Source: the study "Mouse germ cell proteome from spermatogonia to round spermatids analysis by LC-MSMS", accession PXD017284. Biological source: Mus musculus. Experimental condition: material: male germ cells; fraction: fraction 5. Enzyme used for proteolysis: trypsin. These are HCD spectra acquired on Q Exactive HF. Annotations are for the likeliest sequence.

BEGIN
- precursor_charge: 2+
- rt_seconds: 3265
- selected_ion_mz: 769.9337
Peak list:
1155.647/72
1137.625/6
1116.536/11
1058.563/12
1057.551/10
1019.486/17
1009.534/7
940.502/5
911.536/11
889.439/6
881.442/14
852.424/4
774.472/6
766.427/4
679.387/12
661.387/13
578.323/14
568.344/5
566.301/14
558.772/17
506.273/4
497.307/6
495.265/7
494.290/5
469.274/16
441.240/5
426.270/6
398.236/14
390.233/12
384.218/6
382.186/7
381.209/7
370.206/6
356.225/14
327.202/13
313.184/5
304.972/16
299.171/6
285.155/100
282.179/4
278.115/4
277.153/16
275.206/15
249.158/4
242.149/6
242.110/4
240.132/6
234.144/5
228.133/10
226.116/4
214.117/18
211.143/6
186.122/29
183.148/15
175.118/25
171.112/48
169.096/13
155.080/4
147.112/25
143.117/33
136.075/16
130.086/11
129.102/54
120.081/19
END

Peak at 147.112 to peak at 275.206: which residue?
It works out to 128.094, which fits lysine (K) (residue mass 128.095).

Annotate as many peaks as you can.
120.081 → immonium F
129.102 → y1-18
130.086 → y1-17
143.117 → a2
147.112 → y1
171.112 → b2
186.122 → internal-VN-28
214.117 → internal-VN
275.206 → y2
285.155 → b3
313.184 → internal-VNV
356.225 → a4
382.186 → internal-PFH
384.218 → b4
390.233 → y3
578.323 → y10^2
661.387 → y6
679.387 → internal-PFHLAL
774.472 → y7
911.536 → y8
1137.625 → y10-18
1155.647 → y10

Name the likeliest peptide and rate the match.
AVNVPFHLALSDKK (0.99)

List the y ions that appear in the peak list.
y1, y2, y3, y6, y7, y8 and y10.

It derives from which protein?
Rab3 GTPase-activating protein non-catalytic subunit (Rab3gap2, Q8BMG7), residues 532 to 545.